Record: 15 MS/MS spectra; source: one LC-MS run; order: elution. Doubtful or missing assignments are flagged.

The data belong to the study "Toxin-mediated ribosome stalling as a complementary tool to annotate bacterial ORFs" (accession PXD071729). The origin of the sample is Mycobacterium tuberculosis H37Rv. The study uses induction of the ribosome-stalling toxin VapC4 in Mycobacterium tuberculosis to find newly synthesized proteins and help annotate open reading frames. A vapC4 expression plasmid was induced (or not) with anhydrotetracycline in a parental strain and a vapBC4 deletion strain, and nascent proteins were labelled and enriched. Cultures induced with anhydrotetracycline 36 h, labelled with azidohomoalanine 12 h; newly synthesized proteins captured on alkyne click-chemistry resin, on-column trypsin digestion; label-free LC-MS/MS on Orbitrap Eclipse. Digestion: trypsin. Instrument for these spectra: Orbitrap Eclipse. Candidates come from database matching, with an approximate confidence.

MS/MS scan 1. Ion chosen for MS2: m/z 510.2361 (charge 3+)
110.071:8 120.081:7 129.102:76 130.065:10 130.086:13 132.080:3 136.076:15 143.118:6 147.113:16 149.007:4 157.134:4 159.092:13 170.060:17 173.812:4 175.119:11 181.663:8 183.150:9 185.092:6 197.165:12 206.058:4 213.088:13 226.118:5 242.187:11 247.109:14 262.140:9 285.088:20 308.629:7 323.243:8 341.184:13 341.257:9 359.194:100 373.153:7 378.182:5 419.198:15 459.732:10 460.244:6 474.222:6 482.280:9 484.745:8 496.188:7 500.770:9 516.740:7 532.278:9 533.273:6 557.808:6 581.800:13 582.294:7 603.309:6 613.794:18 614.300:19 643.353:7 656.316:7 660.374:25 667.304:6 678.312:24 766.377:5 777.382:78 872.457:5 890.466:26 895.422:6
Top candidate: WDPPHEVAM(ox)TGSGK picked at isotope +1 (90%)
Modifications: oxidation on M9; Organism: Mycobacterium tuberculosis
Fragment matches: 110.071 (imm H), 129.102 (y1-H2O), 130.086 (y1-NH3), 147.113 (y1), 159.092 (imm W), 484.745 (y10-CH4SO^2), 516.740 (y10^2), 581.800 (y12-CH4SO^2), 603.309 (y7-CH4SO), 613.794 (y12^2), 614.300 (y12^2 isotope), 667.304 (y7), 766.377 (y8), 895.422 (y9)

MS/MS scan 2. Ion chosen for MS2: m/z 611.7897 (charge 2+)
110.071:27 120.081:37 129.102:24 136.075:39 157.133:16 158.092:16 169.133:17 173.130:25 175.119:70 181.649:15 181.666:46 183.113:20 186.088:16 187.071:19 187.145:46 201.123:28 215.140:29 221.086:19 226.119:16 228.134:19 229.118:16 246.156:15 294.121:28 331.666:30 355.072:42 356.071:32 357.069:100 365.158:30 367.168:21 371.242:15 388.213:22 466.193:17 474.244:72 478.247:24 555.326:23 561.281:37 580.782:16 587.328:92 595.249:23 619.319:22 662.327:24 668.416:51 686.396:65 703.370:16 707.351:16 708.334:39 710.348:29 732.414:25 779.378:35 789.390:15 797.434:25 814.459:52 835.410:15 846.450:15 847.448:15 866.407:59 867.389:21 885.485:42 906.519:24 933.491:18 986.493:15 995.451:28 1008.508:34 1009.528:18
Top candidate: GAVESAIDSW(diox)R (85%)
Modifications: dioxidation on W10; Organism: Mycobacterium tuberculosis
Fragment matches: 158.092 (y1-NH3), 175.119 (y1), 228.134 (b3), 595.249 (y4), 708.334 (y5), 779.378 (y6), 866.407 (y7), 995.451 (y8)

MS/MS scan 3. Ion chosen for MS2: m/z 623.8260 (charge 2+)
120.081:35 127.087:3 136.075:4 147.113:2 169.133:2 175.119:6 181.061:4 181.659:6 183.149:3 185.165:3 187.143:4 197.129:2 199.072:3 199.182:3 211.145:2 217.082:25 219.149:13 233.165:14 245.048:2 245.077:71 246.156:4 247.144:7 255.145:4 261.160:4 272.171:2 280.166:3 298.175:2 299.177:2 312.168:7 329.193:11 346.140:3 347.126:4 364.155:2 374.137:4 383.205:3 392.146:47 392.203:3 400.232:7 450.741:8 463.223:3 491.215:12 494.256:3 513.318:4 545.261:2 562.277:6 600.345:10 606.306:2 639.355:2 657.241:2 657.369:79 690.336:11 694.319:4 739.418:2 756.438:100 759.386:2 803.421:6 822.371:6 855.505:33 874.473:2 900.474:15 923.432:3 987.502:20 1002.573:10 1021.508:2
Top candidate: DEFVVGSLAGPR (99%)
Modifications: none; Organism: Mycobacterium tuberculosis
Fragment matches: 120.081 (imm F), 175.119 (y1), 217.082 (a2), 219.149 (internal FV-CO), 245.077 (b2), 247.144 (internal FV), 255.145 (y2-NH3), 272.171 (y2), 312.168 (y3-NH3), 329.193 (y3), 364.155 (a3), 374.137 (b3-H2O), 383.205 (y4-NH3), 392.146 (b3), 400.232 (y4), 491.215 (b4), 513.318 (y5), 600.345 (y6), 639.355 (y7-H2O), 657.369 (y7), 739.418 (y8-NH3), 756.438 (y8), 855.505 (y9), 1002.573 (y10)

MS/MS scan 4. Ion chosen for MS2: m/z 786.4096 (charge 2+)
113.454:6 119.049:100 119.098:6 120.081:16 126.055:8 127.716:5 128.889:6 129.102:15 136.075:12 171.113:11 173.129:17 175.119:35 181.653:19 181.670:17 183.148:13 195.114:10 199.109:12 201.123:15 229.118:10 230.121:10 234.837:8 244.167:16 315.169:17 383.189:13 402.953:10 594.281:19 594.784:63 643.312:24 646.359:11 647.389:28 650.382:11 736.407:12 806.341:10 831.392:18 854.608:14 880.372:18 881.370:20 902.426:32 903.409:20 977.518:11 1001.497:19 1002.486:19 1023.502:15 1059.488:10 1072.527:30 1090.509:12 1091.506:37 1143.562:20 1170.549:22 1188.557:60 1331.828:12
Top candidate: TVNLAAVASGFGGGGHR picked at isotope +1 (99%)
Modifications: none; Organism: Mycobacterium tuberculosis
Fragment matches: 120.081 (imm F), 173.129 (a2), 175.119 (y1), 201.123 (b2), 315.169 (b3), 831.392 (y9), 902.426 (y10), 1001.497 (y11), 1072.527 (y12), 1143.562 (y13)

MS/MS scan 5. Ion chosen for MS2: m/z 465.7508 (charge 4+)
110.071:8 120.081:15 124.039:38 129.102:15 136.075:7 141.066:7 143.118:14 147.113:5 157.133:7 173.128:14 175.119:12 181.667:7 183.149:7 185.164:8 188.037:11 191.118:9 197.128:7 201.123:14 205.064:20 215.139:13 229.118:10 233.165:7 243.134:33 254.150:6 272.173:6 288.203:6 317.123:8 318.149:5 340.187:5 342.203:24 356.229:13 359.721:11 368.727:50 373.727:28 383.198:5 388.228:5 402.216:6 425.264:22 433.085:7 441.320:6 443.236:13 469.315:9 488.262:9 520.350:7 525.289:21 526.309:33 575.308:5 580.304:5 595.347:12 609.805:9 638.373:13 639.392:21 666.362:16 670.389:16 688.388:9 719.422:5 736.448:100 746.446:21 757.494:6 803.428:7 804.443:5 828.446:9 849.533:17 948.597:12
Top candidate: KGGLIESEAFW(kyn)IHVNR (40%)
Fragment matches: 110.071 (imm H), 120.081 (imm F), 175.119 (y1), 356.229 (b4), 388.228 (y3), 441.320 (a5), 443.236 (b9^2), 469.315 (b5), 488.262 (y7^2), 525.289 (y4), 638.373 (y5), 828.446 (y6)

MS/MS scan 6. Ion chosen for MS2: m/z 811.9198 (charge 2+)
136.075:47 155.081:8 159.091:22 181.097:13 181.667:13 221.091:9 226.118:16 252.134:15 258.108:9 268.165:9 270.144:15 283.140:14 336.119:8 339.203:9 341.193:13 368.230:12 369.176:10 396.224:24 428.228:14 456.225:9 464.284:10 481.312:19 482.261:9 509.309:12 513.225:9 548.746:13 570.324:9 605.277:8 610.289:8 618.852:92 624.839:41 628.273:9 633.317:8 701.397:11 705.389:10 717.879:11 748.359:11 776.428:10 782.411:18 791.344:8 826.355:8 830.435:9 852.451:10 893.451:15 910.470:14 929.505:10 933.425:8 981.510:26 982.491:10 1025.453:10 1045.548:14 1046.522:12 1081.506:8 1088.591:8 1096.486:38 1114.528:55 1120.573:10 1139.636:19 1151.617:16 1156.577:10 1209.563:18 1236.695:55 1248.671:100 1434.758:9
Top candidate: not identified

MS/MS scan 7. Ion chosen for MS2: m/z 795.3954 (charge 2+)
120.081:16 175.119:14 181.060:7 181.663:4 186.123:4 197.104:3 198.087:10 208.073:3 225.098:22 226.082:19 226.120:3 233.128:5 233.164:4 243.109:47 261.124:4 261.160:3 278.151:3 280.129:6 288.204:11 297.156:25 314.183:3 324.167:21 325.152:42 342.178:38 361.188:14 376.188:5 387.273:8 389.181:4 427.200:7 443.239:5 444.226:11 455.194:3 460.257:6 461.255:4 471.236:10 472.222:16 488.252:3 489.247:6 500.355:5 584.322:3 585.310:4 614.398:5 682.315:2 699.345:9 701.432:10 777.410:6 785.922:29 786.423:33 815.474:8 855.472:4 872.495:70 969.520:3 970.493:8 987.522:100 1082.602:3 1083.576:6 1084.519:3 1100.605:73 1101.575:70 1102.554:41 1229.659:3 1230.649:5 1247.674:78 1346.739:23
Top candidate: AGPYVPLTMGYYTR picked at isotope +1 (35%)
Fragment matches: 175.119 (y1), 226.120 (b3), 361.188 (a4), 389.181 (b4), 460.257 (a5), 488.252 (b5), 585.310 (b6), 1084.519 (y9-NH3)

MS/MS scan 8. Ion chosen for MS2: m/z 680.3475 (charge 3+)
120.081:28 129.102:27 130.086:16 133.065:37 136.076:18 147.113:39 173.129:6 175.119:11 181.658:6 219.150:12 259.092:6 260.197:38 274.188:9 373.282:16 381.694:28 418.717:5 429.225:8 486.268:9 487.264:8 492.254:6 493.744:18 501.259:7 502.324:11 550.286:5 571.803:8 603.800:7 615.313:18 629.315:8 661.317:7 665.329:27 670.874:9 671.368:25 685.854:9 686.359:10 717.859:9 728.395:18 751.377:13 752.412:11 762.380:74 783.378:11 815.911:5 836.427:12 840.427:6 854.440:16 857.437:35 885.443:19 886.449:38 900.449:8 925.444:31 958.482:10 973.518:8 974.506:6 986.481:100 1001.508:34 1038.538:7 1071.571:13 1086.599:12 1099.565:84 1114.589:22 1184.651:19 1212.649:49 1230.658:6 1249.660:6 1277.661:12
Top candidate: PTRPDLSSFIYPPYTER (90%)
Modifications: none; Organism: Mycobacterium tuberculosis
Fragment matches: 120.081 (imm F), 136.076 (imm Y), 175.119 (y1), 381.694 (y6^2), 418.717 (b8-H2O^2), 492.254 (b9-H2O^2), 501.259 (b9^2), 665.329 (y5), 762.380 (y6), 836.427 (b8-H2O), 854.440 (b8), 925.444 (y7), 973.518 (a9), 1001.508 (b9), 1038.538 (y8), 1086.599 (a10), 1114.589 (b10), 1249.660 (a11), 1277.661 (b11)

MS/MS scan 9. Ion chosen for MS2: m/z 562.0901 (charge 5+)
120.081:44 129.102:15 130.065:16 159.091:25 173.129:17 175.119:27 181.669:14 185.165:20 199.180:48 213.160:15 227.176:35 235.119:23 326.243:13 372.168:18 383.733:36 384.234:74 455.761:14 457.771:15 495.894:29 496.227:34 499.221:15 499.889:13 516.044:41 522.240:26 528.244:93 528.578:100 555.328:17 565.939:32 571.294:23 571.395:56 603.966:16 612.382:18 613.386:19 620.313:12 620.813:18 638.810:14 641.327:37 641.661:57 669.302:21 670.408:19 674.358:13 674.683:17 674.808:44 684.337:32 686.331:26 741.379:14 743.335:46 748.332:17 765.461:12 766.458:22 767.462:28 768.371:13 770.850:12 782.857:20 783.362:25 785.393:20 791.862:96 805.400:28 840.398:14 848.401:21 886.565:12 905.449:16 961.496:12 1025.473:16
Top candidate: WGQLSNVVLLLPHGHEGQGPDHTSAR picked at isotope +1 (99%)
Modifications: none; Organism: Mycobacterium tuberculosis
Fragment matches: 159.091 (imm W), 175.119 (y1), 326.243 (internal VLL), 372.168 (b3), 495.894 (y14^3), 496.227 (y14^3 isotope), 528.244 (y15^3), 528.578 (y15^3 isotope), 565.939 (y16^3), 571.294 (y5), 641.327 (y18^3), 641.661 (y18^3 isotope), 669.302 (b6-NH3), 674.358 (y19^3), 674.808 (y13^2), 686.331 (b6), 743.335 (y14^2), 768.371 (b7-NH3), 782.857 (y15-H2O^2), 783.362 (y7), 785.393 (b7), 791.862 (y15^2), 840.398 (y8), 848.401 (y16^2), 961.496 (y18^2), 1025.473 (y10)

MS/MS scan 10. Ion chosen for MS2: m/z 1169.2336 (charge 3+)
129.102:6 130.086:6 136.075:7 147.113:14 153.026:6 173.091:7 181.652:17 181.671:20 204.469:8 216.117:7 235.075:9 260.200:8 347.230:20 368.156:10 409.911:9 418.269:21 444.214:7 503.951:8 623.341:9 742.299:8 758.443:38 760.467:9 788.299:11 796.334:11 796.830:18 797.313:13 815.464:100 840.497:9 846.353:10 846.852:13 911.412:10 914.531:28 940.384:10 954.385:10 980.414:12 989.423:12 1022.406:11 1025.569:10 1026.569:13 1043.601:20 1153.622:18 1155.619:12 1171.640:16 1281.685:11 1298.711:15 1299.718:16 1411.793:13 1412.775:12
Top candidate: SM(ox)GDYLDSHPETNQVMTAVLQQQVGPGSVASLK picked at isotope +2 (85%)
Modifications: oxidation on M2; Organism: Mycobacterium tuberculosis
Fragment matches: 129.102 (y1-H2O), 130.086 (y1-NH3), 136.075 (imm Y), 147.113 (y1), 173.091 (internal TA), 235.075 (b2), 260.200 (y2), 347.230 (y3), 418.269 (y4), 758.443 (y8), 796.334 (b14^2), 796.830 (b14^2 isotope), 815.464 (y9), 914.531 (y10), 1022.406 (b9), 1025.569 (y11-NH3), 1026.569 (y11-NH3 isotope), 1153.622 (y12-NH3), 1281.685 (y13-NH3), 1298.711 (y13), 1299.718 (y13 isotope), 1411.793 (y14)

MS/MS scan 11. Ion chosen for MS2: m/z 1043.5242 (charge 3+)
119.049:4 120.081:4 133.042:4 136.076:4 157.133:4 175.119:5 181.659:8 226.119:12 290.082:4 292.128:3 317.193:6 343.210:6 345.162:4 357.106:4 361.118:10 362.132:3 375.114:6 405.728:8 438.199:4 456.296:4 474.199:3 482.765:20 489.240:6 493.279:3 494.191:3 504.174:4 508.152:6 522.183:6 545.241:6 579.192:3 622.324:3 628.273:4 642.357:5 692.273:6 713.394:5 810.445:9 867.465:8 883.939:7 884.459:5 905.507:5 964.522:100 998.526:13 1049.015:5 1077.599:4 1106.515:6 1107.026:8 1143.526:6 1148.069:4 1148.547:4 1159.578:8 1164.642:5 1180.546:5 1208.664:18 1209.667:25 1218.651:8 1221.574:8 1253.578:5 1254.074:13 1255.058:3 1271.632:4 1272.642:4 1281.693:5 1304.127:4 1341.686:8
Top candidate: AIC(cam)EAM(ox)PGPQIHVDVTDLSIPGPAGEIPAR picked at isotope +1 (90%)
Modifications: carbamidomethylation on C3 and oxidation on M6; Organism: Mycobacterium tuberculosis
Fragment matches: 133.042 (imm C(cam)), 157.133 (a2), 175.119 (y1), 226.119 (internal PQ), 290.082 (internal C(cam)E), 343.210 (y3), 345.162 (b3), 361.118 (internal C(cam)EA), 405.728 (y8^2), 456.296 (y4), 474.199 (b4), 482.765 (y10^2), 493.279 (internal PGPQI), 508.152 (internal C(cam)EAM(ox)), 545.241 (b5), 628.273 (b6-CH4SO), 642.357 (y6), 692.273 (b6), 713.394 (y7), 810.445 (y8), 867.465 (y9), 964.522 (y10), 1077.599 (y11), 1159.578 (b22^2), 1164.642 (y12), 1218.651 (y24^2)

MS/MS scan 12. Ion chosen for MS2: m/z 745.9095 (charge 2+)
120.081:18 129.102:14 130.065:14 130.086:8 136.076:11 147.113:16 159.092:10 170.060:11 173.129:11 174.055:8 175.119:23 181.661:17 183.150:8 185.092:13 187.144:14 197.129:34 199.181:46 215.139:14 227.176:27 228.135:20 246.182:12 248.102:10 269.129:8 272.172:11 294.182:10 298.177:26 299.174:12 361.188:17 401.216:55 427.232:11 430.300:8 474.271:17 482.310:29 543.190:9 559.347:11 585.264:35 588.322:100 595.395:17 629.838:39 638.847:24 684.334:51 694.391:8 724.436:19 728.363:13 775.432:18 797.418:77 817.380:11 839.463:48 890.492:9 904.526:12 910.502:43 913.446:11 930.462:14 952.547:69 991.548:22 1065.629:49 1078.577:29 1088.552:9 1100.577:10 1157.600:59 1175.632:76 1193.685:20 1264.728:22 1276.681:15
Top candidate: LTTPSTW(diox)LEALVK (85%)
Modifications: dioxidation on W7; Organism: Mycobacterium tuberculosis
Fragment matches: 129.102 (y1-H2O), 130.086 (y1-NH3), 147.113 (y1), 159.092 (imm W), 187.144 (a2), 197.129 (b2-H2O), 215.139 (b2), 246.182 (y2), 298.177 (b3-H2O), 430.300 (y4), 559.347 (y5), 588.322 (y10^2), 629.838 (y11-H2O^2), 638.847 (y11^2), 890.492 (y7), 991.548 (y8), 1078.577 (y9), 1175.632 (y10), 1276.681 (y11)

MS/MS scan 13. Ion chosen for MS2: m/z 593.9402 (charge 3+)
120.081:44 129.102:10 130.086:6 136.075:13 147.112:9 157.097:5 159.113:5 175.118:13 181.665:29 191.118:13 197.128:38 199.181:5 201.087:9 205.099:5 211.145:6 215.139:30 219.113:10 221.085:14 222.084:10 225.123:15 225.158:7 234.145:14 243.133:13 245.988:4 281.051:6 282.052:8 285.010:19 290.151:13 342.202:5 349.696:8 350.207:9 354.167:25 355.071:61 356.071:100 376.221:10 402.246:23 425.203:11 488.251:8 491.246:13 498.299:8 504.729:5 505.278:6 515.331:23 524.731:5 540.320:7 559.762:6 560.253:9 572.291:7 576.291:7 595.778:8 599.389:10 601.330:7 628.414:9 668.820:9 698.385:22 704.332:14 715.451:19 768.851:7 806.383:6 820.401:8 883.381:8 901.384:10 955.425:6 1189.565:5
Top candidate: ELEAFAAFASDLDAASK and an aluminium ion in place of three protons (+23.958 Da), position not fixed by the fragments (90%)
Organism: Mycobacterium tuberculosis
Fragment matches: 120.081 (imm F), 129.102 (y1-H2O), 130.086 (y1-NH3), 147.112 (y1), 215.139 (a2), 225.123 (b2-H2O), 234.145 (y2), 243.133 (b2), 290.151 (internal AFA), 354.167 (b3-H2O), 376.221 (y4), 425.203 (b4-H2O), 491.246 (y5), 524.731 (y10^2), 560.253 (y11^2), 595.778 (y12^2), 883.381 (y9-H2O), 901.384 (y9)

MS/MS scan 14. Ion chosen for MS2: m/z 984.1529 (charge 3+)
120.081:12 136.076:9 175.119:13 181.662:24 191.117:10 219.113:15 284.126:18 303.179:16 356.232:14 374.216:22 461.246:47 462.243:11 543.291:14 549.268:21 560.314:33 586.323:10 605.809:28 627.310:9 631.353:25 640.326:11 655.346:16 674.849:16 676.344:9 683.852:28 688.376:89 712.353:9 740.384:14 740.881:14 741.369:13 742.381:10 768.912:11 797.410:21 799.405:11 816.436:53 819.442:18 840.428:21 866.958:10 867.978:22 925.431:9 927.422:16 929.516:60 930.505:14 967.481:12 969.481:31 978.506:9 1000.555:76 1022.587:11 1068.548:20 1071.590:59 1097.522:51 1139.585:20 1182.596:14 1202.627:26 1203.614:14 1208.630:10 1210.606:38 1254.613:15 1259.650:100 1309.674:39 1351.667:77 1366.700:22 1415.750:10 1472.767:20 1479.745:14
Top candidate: AFIEVAGPDDEIGLTAPDAVEVNW(kyn)VYR (85%)
Modifications: oxidation to kynurenine on W24; Organism: Mycobacterium tuberculosis
Fragment matches: 120.081 (imm F), 136.076 (imm Y), 175.119 (y1), 191.117 (a2), 219.113 (b2), 284.126 (internal APD), 461.246 (b4), 560.314 (b5), 631.353 (b6), 676.344 (y11^2), 688.376 (b7), 741.369 (y5), 840.428 (y6), 969.481 (y7), 1068.548 (y8), 1139.585 (y9), 1254.613 (y10), 1351.667 (y11), 1366.700 (y25^2)

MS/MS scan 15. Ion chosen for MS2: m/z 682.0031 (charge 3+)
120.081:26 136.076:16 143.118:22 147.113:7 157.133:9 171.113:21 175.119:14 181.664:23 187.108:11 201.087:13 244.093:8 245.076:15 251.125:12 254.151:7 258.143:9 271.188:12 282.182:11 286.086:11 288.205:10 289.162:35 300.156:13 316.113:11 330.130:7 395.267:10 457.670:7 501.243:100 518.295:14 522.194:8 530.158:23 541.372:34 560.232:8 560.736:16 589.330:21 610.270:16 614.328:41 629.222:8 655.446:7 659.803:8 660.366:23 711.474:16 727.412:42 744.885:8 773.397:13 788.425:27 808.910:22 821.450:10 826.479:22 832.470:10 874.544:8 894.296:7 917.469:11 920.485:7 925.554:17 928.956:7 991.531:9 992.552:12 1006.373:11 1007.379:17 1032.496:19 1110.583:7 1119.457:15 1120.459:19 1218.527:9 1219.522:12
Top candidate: VAEEAGPDALIVVLLPDGGR with an iron(III) ion in place of three protons (+52.911 Da); the site is not settled (90%)
Organism: Mycobacterium tuberculosis
Fragment matches: 143.118 (a2), 171.113 (b2), 175.119 (y1), 251.125 (y5^2), 289.162 (y3), 300.156 (b3), 330.130 (internal AEE), 501.243 (y5), 614.328 (y6), 727.412 (y7), 826.479 (y8), 925.554 (y9), 1006.373 (b10), 1119.457 (b11), 1120.459 (b11 isotope), 1218.527 (b12), 1219.522 (b12 isotope)